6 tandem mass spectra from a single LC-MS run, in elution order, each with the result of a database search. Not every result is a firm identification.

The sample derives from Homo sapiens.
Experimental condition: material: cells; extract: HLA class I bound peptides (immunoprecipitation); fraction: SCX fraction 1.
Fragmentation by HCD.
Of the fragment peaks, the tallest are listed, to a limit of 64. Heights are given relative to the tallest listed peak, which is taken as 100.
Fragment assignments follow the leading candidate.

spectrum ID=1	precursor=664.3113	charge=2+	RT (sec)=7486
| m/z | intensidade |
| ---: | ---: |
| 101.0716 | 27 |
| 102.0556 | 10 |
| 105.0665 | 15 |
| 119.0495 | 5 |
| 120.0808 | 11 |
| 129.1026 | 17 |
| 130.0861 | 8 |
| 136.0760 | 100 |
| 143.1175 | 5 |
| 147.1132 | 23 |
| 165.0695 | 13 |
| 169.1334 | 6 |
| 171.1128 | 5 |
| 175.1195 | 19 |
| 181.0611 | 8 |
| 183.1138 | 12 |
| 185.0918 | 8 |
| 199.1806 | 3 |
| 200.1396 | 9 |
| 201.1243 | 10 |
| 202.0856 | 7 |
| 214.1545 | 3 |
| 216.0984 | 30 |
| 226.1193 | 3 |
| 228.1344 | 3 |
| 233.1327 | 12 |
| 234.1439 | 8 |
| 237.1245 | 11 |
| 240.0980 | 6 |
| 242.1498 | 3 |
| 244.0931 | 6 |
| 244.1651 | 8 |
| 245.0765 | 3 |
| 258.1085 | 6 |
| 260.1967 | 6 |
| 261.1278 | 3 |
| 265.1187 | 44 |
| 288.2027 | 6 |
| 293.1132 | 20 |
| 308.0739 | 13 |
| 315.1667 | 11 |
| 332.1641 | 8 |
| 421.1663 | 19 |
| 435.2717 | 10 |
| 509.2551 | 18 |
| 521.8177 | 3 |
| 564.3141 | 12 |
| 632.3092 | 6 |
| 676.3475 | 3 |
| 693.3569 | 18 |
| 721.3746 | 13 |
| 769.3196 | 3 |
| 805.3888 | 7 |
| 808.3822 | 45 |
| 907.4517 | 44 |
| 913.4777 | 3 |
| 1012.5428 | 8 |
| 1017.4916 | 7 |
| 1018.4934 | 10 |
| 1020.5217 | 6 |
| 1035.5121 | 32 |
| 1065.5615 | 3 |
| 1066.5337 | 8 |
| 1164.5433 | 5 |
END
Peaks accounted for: 101.0716 imm. Q | 102.0556 imm. E | 120.0808 imm. F | 136.0760 imm. Y | 175.1195 y1 | 200.1396 int. QV-CO | 228.1344 int. QV | 245.0765 int. DE | 258.1085 int. Q(deam)Q | 265.1187 a2 | 288.2027 y2 | 293.1132 b2 | 435.2717 y3 | 509.2551 y8-H2O²⁺ | 564.3141 y4 | 693.3569 y5 | 808.3822 y6 | 907.4517 y7 | 1017.4916 y8-H2O | 1018.4934 y8-NH3 | 1035.5121 y8 | 1164.5433 y9
What it could be:
- YQ(deam)QVDEEFLR | confident
Protein match: Platelet-derived growth factor receptor beta (PDGFRB, P09619)
Organism: Homo sapiens

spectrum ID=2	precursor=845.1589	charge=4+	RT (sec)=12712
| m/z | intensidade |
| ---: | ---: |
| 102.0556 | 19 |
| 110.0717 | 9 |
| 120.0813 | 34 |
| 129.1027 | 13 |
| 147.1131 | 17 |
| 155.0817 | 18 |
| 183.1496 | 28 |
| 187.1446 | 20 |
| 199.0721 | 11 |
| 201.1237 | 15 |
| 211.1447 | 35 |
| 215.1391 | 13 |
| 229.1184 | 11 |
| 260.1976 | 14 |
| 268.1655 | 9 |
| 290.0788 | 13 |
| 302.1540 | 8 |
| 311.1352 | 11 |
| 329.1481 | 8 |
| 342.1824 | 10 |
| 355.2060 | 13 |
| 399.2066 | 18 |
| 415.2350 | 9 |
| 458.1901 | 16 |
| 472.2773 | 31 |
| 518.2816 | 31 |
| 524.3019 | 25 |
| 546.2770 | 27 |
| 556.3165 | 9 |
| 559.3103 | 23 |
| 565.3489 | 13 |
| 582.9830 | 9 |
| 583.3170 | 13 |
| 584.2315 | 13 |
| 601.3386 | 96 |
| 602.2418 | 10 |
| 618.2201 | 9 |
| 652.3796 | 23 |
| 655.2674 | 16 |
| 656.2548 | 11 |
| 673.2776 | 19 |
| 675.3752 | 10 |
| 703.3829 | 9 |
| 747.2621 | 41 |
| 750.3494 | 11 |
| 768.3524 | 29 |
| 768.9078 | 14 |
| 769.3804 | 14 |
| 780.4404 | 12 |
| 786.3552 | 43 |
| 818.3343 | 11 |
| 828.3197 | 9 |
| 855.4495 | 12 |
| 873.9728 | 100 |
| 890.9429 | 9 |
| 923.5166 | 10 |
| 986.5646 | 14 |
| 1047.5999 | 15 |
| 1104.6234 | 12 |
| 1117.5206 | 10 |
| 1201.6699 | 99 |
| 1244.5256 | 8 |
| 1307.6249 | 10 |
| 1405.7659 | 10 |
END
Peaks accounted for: 102.0556 imm. E | 110.0717 imm. H | 120.0813 imm. F | 129.1027 y1-H2O | 147.1131 y1 | 155.0817 b2-H2O | 183.1496 int. LP-CO | 201.1237 y2-NH3 | 211.1447 int. LP | 229.1184 int. EV | 268.1655 int. PGL | 290.0788 int. EC(cam) | 302.1540 int. LMG | 329.1481 int. PSGS | 342.1824 int. PLM | 355.2060 y3 | 399.2066 int. PLMG | 458.1901 int. PSGSE | 524.3019 y10²⁺ | 546.2770 int. PLMGF | 565.3489 y5 | 582.9830 y17³⁺ | 583.3170 y17³⁺ M+1 | 584.2315 b7-H2O | 601.3386 y12²⁺ | 602.2418 b7 | 618.2201 int. PSGSEC(cam) | 652.3796 y6 | 655.2674 b8-H2O | 673.2776 b8 | 703.3829 y14²⁺ | 768.3524 b9-H2O | 768.9078 y15²⁺ | 780.4404 y7 | 786.3552 b9 | 873.9728 y17²⁺ | 923.5166 y18²⁺ | 1047.5999 y10 | 1104.6234 y11 | 1201.6699 y12 | 1405.7659 y14
What it could be:
- ATEGGGEALPSGSEC(cam)EVPLMGFPGPGLQSPLHAK | fairly confident
Protein match: Vasorin (VASN, Q6EMK4)
Organism: Homo sapiens

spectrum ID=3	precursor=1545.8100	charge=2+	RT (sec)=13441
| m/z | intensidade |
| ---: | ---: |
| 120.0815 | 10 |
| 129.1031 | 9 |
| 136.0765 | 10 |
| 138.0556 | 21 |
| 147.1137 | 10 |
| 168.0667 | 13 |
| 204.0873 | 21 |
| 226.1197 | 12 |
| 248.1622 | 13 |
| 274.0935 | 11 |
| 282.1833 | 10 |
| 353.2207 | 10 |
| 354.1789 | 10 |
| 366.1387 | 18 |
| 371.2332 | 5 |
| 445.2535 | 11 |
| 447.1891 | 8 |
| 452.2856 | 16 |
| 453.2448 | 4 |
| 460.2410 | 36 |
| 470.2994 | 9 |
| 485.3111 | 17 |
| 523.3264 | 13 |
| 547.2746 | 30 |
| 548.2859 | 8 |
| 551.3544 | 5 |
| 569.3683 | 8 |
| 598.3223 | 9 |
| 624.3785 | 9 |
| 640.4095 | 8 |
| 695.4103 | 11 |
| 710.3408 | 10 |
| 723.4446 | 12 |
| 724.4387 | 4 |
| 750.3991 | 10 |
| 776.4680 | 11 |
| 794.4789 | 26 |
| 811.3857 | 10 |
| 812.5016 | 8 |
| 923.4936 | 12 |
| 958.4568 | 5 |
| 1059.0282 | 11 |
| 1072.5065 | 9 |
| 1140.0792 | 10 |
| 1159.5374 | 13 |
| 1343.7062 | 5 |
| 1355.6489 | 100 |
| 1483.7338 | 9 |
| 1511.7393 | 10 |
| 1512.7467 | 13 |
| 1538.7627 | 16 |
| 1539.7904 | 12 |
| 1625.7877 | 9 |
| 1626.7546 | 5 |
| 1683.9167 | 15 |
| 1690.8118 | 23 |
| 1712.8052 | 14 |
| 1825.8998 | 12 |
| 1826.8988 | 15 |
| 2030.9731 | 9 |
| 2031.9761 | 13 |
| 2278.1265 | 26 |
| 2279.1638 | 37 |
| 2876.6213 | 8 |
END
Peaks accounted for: 120.0815 imm. F | 129.1031 y1-H2O | 136.0765 imm. Y | 147.1137 y1 | 226.1197 int. PQ | 248.1622 y2 | 282.1833 b3-H2O | 353.2207 int. GVPV | 354.1789 int. PQQ | 371.2332 int. TVLG | 452.2856 b5-H2O | 453.2448 int. PQQV | 460.2410 y4 | 470.2994 b5 | 547.2746 y5 | 551.3544 b6-H2O | 569.3683 b6 | 640.4095 b7 | 710.3408 y6 | 723.4446 b8-H2O | 794.4789 b9-H2O | 811.3857 y7 | 812.5016 b9 | 958.4568 y8 | 1072.5065 y9 | 1159.5374 y10 | 1355.6489 y12 | 1511.7393 y14 | 1512.7467 y14 M+1 | 1625.7877 y15 | 1712.8052 y16 | 1825.8998 y17 | 1826.8988 y17 M+1 | 2278.1265 y21
What it could be:
- VTVLGVATAPQQVLSNGVPVSNFTYSPDTK isolated at M+1 | tentative
- VTVLGVATAPQQ(deam)VLSNGVPVSNFTYSPDTK | doubtful
- VTVLGVATAPQ(deam)QVLSNGVPVSNFTYSPDTK | doubtful
Protein match: Lysosomal alpha-glucosidase (GAA, P10253)
Organism: Homo sapiens

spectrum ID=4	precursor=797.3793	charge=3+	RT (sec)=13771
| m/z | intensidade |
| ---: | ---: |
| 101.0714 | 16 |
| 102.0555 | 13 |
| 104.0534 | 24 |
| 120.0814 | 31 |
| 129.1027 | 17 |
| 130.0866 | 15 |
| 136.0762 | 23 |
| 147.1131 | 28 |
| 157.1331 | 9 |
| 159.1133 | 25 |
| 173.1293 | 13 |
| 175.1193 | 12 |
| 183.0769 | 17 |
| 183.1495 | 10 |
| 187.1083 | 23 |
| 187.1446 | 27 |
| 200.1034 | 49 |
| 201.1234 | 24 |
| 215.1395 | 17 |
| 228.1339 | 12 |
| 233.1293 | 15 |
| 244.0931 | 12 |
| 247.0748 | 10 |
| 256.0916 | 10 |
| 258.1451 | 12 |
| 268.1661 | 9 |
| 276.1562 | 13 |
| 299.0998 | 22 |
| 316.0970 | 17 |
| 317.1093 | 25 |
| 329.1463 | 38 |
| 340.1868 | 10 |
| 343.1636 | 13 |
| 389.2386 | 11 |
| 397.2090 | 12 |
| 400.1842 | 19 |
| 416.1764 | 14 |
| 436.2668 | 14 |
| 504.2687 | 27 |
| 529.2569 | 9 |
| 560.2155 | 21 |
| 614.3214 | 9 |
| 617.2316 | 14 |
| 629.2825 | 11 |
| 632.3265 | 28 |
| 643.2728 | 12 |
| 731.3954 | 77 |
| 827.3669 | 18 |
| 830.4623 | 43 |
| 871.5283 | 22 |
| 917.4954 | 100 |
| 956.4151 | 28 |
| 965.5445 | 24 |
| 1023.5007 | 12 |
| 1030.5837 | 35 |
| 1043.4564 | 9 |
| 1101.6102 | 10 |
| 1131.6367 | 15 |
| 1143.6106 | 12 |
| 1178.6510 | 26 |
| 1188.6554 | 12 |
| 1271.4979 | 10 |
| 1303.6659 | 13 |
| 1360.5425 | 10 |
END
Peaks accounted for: 101.0714 imm. Q | 102.0555 imm. E | 104.0534 imm. M | 129.1027 y1-H2O | 130.0866 y1-NH3 | 147.1131 y1 | 159.1133 int. SV-CO | 173.1293 int. LS-CO | 183.0769 b2-NH3 | 187.1083 int. SV | 200.1034 b2 | 201.1234 int. LS | 228.1339 int. VQ | 244.0931 int. QN(deam) | 247.0748 int. MD | 258.1451 y2-H2O | 268.1661 int. GPL | 276.1562 y2 | 329.1463 b3 | 340.1868 int. PLE | 343.1636 int. VQN(deam) | 389.2386 y3 | 397.2090 int. GPLE | 400.1842 b4 | 504.2687 y4 | 560.2155 b5 | 614.3214 y5-H2O | 617.2316 b6 | 632.3265 y5 | 731.3954 y6 | 827.3669 b8 | 830.4623 y7 | 917.4954 y8 | 956.4151 b9 | 1030.5837 y9 | 1101.6102 y10 | 1188.6554 y11 | 1271.4979 b12-H2O | 1303.6659 y12 | 1360.5425 b13
What it could be:
- AQEAC(cam)GPLEMDSALSVVQN(deam)LEK | fairly confident
Protein match: Talin-1 (TLN1, Q9Y490)
Organism: Homo sapiens

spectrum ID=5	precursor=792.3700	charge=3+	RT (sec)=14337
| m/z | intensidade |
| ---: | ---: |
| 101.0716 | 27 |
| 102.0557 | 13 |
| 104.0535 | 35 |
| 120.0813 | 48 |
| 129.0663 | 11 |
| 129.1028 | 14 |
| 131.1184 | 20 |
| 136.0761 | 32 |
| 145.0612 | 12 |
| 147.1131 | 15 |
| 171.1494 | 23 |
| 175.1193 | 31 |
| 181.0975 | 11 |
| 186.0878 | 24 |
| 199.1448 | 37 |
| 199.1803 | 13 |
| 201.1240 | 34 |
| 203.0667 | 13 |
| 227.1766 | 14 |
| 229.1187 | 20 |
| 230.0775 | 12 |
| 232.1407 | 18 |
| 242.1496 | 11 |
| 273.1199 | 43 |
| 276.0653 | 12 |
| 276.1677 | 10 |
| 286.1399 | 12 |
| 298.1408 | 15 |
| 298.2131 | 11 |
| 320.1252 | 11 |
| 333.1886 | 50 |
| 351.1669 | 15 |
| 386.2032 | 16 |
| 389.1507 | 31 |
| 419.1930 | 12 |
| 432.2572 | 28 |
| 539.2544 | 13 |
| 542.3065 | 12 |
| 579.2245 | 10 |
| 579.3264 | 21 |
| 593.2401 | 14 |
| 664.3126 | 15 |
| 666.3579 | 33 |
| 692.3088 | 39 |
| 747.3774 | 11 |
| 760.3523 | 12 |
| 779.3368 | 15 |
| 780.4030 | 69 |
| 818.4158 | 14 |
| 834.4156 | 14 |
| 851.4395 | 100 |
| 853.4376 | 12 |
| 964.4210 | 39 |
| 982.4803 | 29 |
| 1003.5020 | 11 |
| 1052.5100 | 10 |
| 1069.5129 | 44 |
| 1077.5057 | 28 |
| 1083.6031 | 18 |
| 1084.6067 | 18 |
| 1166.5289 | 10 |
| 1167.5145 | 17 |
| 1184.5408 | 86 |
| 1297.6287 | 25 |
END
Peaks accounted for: 101.0716 imm. Q | 104.0535 imm. M | 120.0813 imm. F | 145.0612 int. SG | 175.1193 y1 | 186.0878 int. GQ | 199.1803 int. LI-CO | 201.1240 int. ID-CO | 203.0667 int. DS | 227.1766 int. LI | 229.1187 int. ID | 242.1496 int. QL | 273.1199 int. SGQ | 276.0653 int. C(cam)D | 276.1677 y2 | 320.1252 int. DFG | 333.1886 y3 | 386.2032 int. SGQL | 389.1507 b3 | 419.1930 int. DFGV | 432.2572 y4 | 579.3264 y5 | 593.2401 b5 | 664.3126 a6 | 666.3579 y6 | 692.3088 b6 | 779.3368 b7 | 780.4030 y7 | 834.4156 y8-NH3 | 851.4395 y8 | 964.4210 b9 | 982.4803 y9 | 1069.5129 y10 | 1077.5057 b10 | 1166.5289 y11-H2O | 1167.5145 y11-NH3 | 1184.5408 y11 | 1297.6287 y12
What it could be:
- LC(cam)DFGVSGQLIDSMANSFVGTR isolated at M+1 | fairly confident

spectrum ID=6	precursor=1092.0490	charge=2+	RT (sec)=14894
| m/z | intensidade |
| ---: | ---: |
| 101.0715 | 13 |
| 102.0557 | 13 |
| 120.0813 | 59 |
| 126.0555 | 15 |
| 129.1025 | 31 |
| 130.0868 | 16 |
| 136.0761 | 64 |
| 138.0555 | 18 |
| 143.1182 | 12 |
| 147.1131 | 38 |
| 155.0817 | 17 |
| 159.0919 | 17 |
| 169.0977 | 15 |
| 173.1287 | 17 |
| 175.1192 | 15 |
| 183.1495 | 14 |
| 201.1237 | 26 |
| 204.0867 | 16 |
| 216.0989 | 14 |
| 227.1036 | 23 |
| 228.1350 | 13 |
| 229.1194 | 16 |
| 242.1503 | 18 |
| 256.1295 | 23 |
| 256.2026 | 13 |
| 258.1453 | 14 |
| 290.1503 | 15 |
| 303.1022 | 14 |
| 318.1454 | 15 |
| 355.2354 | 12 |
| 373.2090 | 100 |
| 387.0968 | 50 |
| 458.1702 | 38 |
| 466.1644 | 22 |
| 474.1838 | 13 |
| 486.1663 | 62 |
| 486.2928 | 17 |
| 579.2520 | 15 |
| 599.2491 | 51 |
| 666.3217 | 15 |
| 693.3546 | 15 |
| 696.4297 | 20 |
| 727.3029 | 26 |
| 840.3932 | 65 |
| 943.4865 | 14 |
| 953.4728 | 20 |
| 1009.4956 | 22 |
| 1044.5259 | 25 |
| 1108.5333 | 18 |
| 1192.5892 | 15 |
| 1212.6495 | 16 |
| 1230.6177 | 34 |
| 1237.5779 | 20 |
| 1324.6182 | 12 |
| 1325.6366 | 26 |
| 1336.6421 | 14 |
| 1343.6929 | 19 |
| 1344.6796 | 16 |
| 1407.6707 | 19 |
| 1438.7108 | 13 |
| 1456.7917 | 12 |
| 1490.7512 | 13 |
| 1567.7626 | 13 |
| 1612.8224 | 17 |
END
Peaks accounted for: 101.0715 imm. Q | 102.0557 imm. E | 129.1025 y1-H2O | 130.0868 y1-NH3 | 147.1131 y1 | 159.0919 imm. W | 227.1036 int. PE | 242.1503 int. LQ | 258.1453 y2-H2O | 355.2354 int. LQL | 373.2090 y3 | 387.0968 b3 | 458.1702 a4 | 486.1663 b4 | 486.2928 y4 | 599.2491 b5 | 696.4297 y6 | 727.3029 b6 | 840.3932 b7 | 943.4865 y8 | 953.4728 b8 | 1044.5259 y9 | 1230.6177 y10 | 1343.6929 y11 | 1456.7917 y12
What it could be:
- (pyro)-QC(cam)DVLQLLWTSC(cam)PILPEK | confident
Protein match: Sacsin (SACS, Q9NZJ4)
Organism: Homo sapiens